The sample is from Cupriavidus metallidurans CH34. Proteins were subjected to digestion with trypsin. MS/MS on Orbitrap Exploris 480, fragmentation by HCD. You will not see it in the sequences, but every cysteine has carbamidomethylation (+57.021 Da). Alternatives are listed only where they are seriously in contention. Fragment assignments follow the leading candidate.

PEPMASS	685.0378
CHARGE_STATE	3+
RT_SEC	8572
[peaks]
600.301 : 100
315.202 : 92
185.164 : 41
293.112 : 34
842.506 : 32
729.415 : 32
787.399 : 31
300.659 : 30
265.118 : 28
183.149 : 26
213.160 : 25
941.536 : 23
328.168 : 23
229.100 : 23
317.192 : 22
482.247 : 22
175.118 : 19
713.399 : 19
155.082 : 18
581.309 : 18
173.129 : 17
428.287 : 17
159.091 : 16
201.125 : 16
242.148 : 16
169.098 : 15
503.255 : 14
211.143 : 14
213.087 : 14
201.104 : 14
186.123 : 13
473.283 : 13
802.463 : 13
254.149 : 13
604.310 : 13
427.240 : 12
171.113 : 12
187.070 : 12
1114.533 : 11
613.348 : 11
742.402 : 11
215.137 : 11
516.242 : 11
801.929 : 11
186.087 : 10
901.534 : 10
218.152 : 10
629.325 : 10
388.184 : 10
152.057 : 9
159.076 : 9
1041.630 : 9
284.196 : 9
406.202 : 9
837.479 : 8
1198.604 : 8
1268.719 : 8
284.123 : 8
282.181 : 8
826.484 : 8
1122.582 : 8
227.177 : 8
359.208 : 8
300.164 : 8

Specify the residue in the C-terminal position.
Arginine (R)

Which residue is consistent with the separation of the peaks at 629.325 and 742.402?
For a gap of 113.077, the match is leucine or isoleucine (L/I), with residue mass 113.084.

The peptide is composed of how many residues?
Length: 19 residues.

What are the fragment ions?
175.118 -> y1, 317.192 -> y3, 503.255 -> y5, 600.301 -> y6, 300.659 -> y6++, 713.399 -> y7, 826.484 -> y8, 1198.604 -> y12, 213.160 -> b2, 629.325 -> b5, 742.402 -> b6, 300.164 -> y3-NH3, 837.479 -> b7-H2O, 185.164 -> a2, 282.181 -> LPA internal, 284.123 -> PAD internal, 284.196 -> LIG internal, 516.242 -> VETW internal, 159.091 -> imm(W)

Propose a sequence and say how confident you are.
LVETWLIGEADLLPADAAR
Probability: 99%
Likely interfering peptide: EYLQPGVPMVVLETALPAK (3+, m/z 685.71): 293.112 -> b2, 315.202 -> y3, 428.287 -> y4, 729.415 -> y7, 787.399 -> b7, 1268.719 -> y12